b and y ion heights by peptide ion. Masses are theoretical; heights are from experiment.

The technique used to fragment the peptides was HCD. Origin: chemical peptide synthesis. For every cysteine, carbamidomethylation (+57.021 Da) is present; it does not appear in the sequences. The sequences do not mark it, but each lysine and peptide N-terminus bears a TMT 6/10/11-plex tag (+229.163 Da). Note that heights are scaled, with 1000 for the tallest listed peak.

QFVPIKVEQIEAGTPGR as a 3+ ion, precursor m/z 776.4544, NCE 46
120.081 : 170 (immonium F); 175.119 : 340 (y1+); 232.140 : 30 (y2+)
329.193 : 240 (y3+); 358.229 : 1000 (b1+); 430.241 : 40 (y4+)
487.262 : 60 (y5+); 505.297 : 790 (b2+); 558.299 : 200 (y6+)
586.384 : 120 (b6++); 604.366 : 400 (b3+); 635.918 : 40 (b7++)
687.342 : 60 (y7+); 700.439 : 80 (b8++); 701.418 : 30 (b4+)
764.469 : 50 (b9++); 800.426 : 50 (y8+); 814.502 : 70 (b5+)
862.499 : 20 (y14++); 928.485 : 60 (y9+); 1057.527 : 60 (y10+)
1156.596 : 40 (y11+); 1513.854 : 10 (y12+); 1723.990 : 20 (y14+)

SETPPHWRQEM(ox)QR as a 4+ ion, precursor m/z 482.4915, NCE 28
175.119 : 61 (y1+); 303.178 : 30 (y2+); 317.202 : 71 (b1+)
396.189 : 40 (y8+++); 407.551 : 40 (b8+++); 428.540 : 61 (y9+++)
432.211 : 20 (y6++); 439.732 : 20 (b6++); 446.245 : 596 (b2+)
450.213 : 30 (y3+); 460.891 : 151 (y10+++); 493.251 : 283 (b10+++)
525.251 : 232 (y7++); 542.263 : 10 (b11+++); 547.292 : 1000 (b3+)
584.949 : 10 (b12+++); 593.780 : 293 (y8++); 642.307 : 657 (y9++)
690.833 : 151 (y10++); 707.314 : 10 (y5+); 741.357 : 10 (y11++)

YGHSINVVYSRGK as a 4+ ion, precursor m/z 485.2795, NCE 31
294.161 : 330 (b3++); 337.677 : 360 (b4++); 338.719 : 10 (y4++)
376.276 : 90 (y1+); 393.234 : 20 (b1+); 394.219 : 50 (b5++)
420.250 : 90 (y5++); 422.257 : 10 (y9+++); 433.297 : 50 (y2+)
450.255 : 250 (b2+); 451.240 : 170 (b6++); 469.785 : 310 (y6++)
500.774 : 50 (b7++); 519.319 : 230 (y7++); 550.309 : 20 (b8++)
576.340 : 1000 (y8++); 587.314 : 140 (b3+); 632.882 : 240 (y9++)
674.346 : 90 (b4+); 676.398 : 290 (y10++); 938.562 : 10 (y6+)

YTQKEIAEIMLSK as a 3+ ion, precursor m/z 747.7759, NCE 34
376.276 : 210 (y1+); 393.234 : 110 (b1+); 463.308 : 390 (y2+)
490.302 : 80 (b4++); 494.281 : 40 (b2+); 554.824 : 480 (b5++)
576.392 : 330 (y3+); 611.366 : 410 (b6++); 622.340 : 30 (b3+)
646.884 : 360 (b7++); 707.432 : 450 (y4+); 711.406 : 1000 (b8++)
767.948 : 600 (b9++); 810.494 : 40 (y10++); 820.516 : 170 (y5+)
833.468 : 310 (b10++); 874.523 : 30 (y11++); 890.010 : 120 (b11++)
925.047 : 80 (y12++); 933.526 : 50 (b12++); 949.559 : 90 (y6+)
1020.596 : 130 (y7+); 1108.640 : 20 (b5+); 1133.680 : 40 (y8+)
1221.724 : 10 (b6+); 1262.723 : 20 (y9+); 1421.804 : 20 (b8+)

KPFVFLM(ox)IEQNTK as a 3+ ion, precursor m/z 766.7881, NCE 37
294.218 : 110 (b1++); 342.744 : 10 (b2++); 360.216 : 10 (y4++)
376.276 : 330 (y1+); 416.278 : 230 (b3++); 465.812 : 580 (b4++)
477.323 : 280 (y2+); 539.347 : 1000 (b5++); 587.428 : 320 (b1+)
591.366 : 370 (y3+); 595.889 : 930 (b6++); 669.406 : 460 (b7++)
719.425 : 280 (y4+); 725.948 : 50 (b8++); 790.470 : 50 (b9++)
848.468 : 250 (y5+); 854.499 : 10 (b10++); 930.618 : 80 (b4+)
961.552 : 110 (y6+); 1077.686 : 70 (b5+); 1108.587 : 10 (y7+)
1190.770 : 40 (b6+)

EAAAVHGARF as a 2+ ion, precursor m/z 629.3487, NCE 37
166.086 : 110 (y1+); 359.213 : 450 (b1+); 404.729 : 350 (b6++)
430.250 : 310 (b2+); 433.240 : 500 (b7++); 450.246 : 170 (y4+)
468.759 : 120 (b8++); 501.287 : 240 (b3+); 546.809 : 290 (b9++)
572.324 : 710 (b4+); 587.305 : 170 (y5+); 671.393 : 1000 (b5+)
686.373 : 170 (y6+); 757.410 : 240 (y7+); 808.451 : 200 (b6+)
828.448 : 230 (y8+); 899.485 : 690 (y9+); 936.510 : 130 (b8+)

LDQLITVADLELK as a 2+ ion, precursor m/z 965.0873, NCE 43
343.254 : 200 (b1+); 376.276 : 420 (y1+); 458.281 : 1000 (b2+)
459.279 : 90 (y6++); 489.360 : 310 (y2+); 586.340 : 730 (b3+)
618.402 : 120 (y3+); 672.421 : 40 (y10++); 699.424 : 560 (b4+)
731.486 : 230 (y4+); 812.508 : 320 (b5+); 846.513 : 80 (y5+)
913.556 : 160 (b6+); 917.551 : 110 (y6+); 1012.624 : 60 (b7+)
1016.619 : 50 (y7+); 1083.661 : 40 (b8+); 1117.667 : 80 (y8+)
1198.688 : 80 (b9+); 1230.751 : 40 (y9+); 1343.835 : 30 (y10+)

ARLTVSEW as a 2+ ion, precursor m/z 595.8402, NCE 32
205.097 : 420 (y1+); 301.207 : 30 (b1+); 334.140 : 40 (y2+)
336.224 : 70 (b4++); 385.758 : 90 (b5++); 421.172 : 40 (y3+)
429.274 : 160 (b6++); 457.308 : 70 (b2+); 493.795 : 1000 (b7++)
570.393 : 20 (b3+); 671.440 : 20 (b4+); 770.509 : 50 (b5+)
857.541 : 70 (b6+); 890.473 : 10 (y7+); 986.583 : 170 (b7+)

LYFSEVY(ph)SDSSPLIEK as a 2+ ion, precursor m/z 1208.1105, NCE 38
343.254 : 1000 (b1+); 376.276 : 990 (y1+); 505.318 : 810 (y2+)
506.318 : 990 (b2+); 618.402 : 380 (y3+); 653.386 : 520 (b3+)
731.486 : 60 (y4+); 740.418 : 290 (b4+); 828.539 : 780 (y5+)
869.461 : 620 (b5+); 915.571 : 160 (y6+); 968.529 : 390 (b6+)
1002.603 : 360 (y7+); 1117.630 : 70 (y8+); 1204.662 : 110 (y9+)
1211.559 : 120 (b7+); 1298.591 : 30 (b8+); 1413.618 : 160 (b9+)
1447.692 : 50 (y10+); 1500.650 : 30 (b10+); 1546.760 : 30 (y11+)
1587.682 : 20 (b11+); 1762.835 : 30 (y13+); 1797.819 : 20 (b13+)
1909.903 : 20 (y14+); 1910.903 : 20 (b14+)

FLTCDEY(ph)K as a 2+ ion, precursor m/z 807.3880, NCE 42
376.276 : 580 (y1+); 377.239 : 1000 (b1+); 490.323 : 420 (b2+)
591.370 : 190 (b3+); 619.305 : 150 (y2+); 748.348 : 120 (y3+)
751.401 : 50 (b4+); 863.375 : 80 (y4+); 866.428 : 320 (b5+)
995.471 : 110 (b6+); 1023.406 : 50 (y5+); 1124.453 : 60 (y6+)
1237.537 : 50 (y7+); 1238.500 : 30 (b7+)

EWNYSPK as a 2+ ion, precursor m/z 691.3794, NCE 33
359.213 : 710 (b1+); 376.276 : 190 (y1+); 473.328 : 1000 (y2+)
545.292 : 220 (b2+); 560.361 : 390 (y3+); 659.335 : 320 (b3+)
723.424 : 200 (y4+); 822.398 : 260 (b4+); 837.467 : 170 (y5+)
909.430 : 330 (b5+); 1006.483 : 20 (b6+); 1023.546 : 220 (y6+)

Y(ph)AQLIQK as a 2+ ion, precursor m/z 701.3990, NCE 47
376.276 : 540 (y1+); 473.200 : 690 (b1+); 504.334 : 470 (y2+)
544.237 : 420 (b2+); 617.418 : 190 (y3+); 672.296 : 1000 (b3+)
730.502 : 70 (y4+); 785.380 : 310 (b4+); 858.561 : 30 (y5+)
898.464 : 60 (b5+); 929.598 : 50 (y6+)